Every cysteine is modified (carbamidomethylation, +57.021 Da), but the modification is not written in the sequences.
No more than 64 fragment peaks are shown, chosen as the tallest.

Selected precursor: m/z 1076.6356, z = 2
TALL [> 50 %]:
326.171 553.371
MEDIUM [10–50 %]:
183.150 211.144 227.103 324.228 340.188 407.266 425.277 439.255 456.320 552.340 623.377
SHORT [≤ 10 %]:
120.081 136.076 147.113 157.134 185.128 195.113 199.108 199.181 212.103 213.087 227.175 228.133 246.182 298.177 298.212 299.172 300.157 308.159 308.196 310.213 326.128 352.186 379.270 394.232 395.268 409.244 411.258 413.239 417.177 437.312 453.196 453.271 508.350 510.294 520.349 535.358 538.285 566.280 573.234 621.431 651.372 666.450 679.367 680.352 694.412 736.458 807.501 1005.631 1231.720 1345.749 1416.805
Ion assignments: y1 (147.113); y2 (246.182); y4 (456.320); y5 (553.371); y6 (666.450); y9 (1005.631); y11 (1231.720); y13 (1416.805); b2 (213.087); b3 (326.171); b4 (439.255); b5 (552.340); b6 (623.377); b7 (736.458); b8 (807.501); b3-18 (308.159); a3 (298.177); a4 (411.258); int(LA-28) (157.134); int(PL-28) (183.150); int(LA) (185.128); int(PP) (195.113); int(PE-28) (199.108); int(LI-28) (199.181); int(PL) (211.144); int(NP) (212.103); int(PE) (227.103); int(LI) (227.175); int(ILA) (298.212); int(LAN) (299.172); int(LPP) (308.196); int(PLV) (310.213); int(PLI) (324.228); int(PEI) (340.188); int(PPLV) (407.266); int(PLIL) (437.312); int(PEPE) (453.196); int(PEIL) (453.271); int(PLILA) (508.350); int(PEPEI) (566.280); int(PLILAL) (621.431); int(PEPEIL) (679.367)
Interpretation: DPLILALANPEPEILPPLVK
How sure: 0.99
Intensity explained: 84%
Backbone bonds with an ion: 14 of 19
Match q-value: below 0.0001
Protein: NADP-dependent malic enzyme (maeB, B4EY66)
Location: 280-299
Taxon: Proteus mirabilis
Precursor neutral mass: 2151.257 Da
Stretches of unproven order: D1-P2, P10-E11, P12-I14, P17-L18

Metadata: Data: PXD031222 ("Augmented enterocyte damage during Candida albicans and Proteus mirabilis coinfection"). Species listed for the study: Candida albicans and Proteus mirabilis HI4320. Sample conditions: strain: HI4320; medium: KBM cell culture medium; treatment: none (unconditioned medium); time: 5 h. The peptides come from proteins digested with trypsin. MS used: Q Exactive HF.